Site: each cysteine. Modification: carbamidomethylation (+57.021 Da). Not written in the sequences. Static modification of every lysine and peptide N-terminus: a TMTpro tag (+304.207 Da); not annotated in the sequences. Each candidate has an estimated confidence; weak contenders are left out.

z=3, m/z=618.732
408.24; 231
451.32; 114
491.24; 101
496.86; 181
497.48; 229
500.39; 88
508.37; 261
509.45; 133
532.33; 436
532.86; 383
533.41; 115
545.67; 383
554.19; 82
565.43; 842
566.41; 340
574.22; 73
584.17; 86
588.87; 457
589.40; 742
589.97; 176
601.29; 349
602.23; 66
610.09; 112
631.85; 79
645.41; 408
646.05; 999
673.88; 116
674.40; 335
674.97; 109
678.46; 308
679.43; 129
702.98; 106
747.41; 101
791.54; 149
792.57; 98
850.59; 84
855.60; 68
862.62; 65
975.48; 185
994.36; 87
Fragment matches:
y1+ +K 451.32
y2+ +G 508.37
y3+ +G 565.43
y4+ +L 678.46
y5+ +L 791.54
y6+ +A 862.62
y7++ +H 500.39
b6+ 855.60
b7++ +H 496.86
b8++ +A 532.33
b9++ +L 588.87
b10++ +L 645.41
b11++ +G 674.40
y3+ M+1 566.41
y4+ M+1 679.43
y5+ M+1 792.57
Suggested sequence: ALGLPVHALLGGK (99%)
PTMs: only the fixed ones
Backbone bonds with an ion: 7 of 12
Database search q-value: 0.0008
Source protein: glucarate dehydratase (KY5_2660c, A0A291Q806)
Observed mass: 1853.174 Da
Residues whose order the peaks leave open: A1-V6

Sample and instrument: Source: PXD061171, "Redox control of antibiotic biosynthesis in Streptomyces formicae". Organism of origin: Streptomyces formicae. Experimental condition: material: whole-cell biomass; medium: SFM agar; time: 5 days growth. The digest was prepared with trypsin. Acquired on Orbitrap Eclipse with CID. MS2 resolution: low (0.5 m/z tolerance).